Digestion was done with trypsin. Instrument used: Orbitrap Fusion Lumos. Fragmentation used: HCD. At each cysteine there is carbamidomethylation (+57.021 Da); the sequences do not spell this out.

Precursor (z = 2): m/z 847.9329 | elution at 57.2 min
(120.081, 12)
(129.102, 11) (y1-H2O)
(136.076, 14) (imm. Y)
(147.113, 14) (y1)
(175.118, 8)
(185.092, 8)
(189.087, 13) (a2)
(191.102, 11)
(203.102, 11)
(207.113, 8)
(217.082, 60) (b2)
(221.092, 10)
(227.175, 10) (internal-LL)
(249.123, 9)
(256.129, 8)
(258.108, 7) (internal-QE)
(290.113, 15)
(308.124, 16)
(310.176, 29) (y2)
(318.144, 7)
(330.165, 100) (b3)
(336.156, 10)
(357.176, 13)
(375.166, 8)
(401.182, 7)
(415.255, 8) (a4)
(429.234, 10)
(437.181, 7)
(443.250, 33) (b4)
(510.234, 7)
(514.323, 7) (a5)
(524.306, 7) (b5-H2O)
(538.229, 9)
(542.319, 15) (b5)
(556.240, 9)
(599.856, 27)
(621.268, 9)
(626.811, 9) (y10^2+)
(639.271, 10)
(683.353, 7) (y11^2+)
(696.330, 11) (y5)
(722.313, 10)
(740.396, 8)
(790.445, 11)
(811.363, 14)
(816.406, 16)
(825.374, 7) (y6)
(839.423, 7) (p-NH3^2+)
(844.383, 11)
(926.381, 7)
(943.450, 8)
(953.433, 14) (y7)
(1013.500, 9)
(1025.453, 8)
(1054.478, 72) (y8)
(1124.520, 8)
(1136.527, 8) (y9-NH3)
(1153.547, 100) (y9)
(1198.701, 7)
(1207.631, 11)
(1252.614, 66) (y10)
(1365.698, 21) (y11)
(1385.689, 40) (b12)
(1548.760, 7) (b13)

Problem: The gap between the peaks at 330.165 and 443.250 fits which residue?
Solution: A residue mass of 113.084, that of leucine or isoleucine (L/I), matches the observed gap of 113.085.

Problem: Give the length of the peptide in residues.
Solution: The peptide is 14 residues long.

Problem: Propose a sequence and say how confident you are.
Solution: SELLVVTQERDDYK (very high)

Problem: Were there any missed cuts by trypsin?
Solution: 1 (after R10).

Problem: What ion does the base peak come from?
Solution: The peak at m/z 1153.547 is y9: the last 9 residues (VTQERDDYK), charge 1+.

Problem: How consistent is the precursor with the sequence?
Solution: The deviation from the calculated m/z of 847.9334 is -0.6 ppm.

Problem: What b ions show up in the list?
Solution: b2, b3, b4, b5, b12 and b13.